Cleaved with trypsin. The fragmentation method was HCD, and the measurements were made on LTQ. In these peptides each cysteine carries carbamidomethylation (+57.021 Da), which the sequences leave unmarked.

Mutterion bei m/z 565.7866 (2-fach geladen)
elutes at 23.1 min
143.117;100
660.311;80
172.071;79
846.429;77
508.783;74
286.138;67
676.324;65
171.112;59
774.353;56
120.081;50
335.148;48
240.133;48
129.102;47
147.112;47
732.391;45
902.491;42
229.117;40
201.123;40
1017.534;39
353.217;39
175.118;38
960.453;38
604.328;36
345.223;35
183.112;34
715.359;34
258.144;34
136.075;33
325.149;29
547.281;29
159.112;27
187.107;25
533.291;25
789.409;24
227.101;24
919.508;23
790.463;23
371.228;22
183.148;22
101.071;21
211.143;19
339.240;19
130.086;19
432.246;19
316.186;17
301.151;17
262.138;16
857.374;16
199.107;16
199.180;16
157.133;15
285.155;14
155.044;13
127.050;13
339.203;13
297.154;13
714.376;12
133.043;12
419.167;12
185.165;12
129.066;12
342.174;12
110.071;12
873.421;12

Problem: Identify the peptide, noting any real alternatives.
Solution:
1) AVSVNPLDCR | near certain, 99%

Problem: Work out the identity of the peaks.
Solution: a2 (143.117), y5 (660.311), b2 (171.112), y6 (774.353), y2 (335.148), b3-18 (240.133), y1 (175.118), y8 (960.453), b3 (258.144), int. SVN (301.151), b4-18 (339.203), imm(C(cam)) (133.043), y7 (873.421)

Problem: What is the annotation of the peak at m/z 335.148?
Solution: Peak m/z 335.148 -> y2: the last 2 residues (CR), charge 1+.

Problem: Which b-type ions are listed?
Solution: b2 and b3.

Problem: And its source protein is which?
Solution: Zinc-binding dehydrogenase, putative (Q8LBA4), residues 68 to 77 (shared; other genes: 1).